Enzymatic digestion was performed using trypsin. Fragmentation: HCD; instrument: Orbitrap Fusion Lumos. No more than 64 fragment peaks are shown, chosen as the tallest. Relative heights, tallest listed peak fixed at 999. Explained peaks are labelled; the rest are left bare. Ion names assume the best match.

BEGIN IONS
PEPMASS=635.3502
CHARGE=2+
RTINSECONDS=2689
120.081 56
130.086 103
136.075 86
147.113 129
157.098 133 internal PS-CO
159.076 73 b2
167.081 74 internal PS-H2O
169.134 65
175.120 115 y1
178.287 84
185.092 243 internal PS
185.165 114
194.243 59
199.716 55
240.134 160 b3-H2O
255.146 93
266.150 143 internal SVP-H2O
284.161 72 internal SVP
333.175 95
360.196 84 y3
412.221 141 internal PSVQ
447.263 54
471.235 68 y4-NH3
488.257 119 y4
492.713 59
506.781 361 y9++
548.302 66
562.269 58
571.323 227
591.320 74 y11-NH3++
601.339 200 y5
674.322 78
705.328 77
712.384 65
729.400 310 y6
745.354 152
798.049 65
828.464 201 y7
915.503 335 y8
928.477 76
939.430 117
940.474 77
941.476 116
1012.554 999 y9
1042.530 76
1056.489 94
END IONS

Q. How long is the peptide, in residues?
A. A total of 12 residues.

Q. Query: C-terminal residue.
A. Arginine, written R.

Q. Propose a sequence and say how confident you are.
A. ASVPSVQIQGQR
Reliability: confident, 99%

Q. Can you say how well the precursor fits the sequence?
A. theoretical_mz=635.3491; error=+1.7 ppm.

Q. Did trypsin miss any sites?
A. No, none.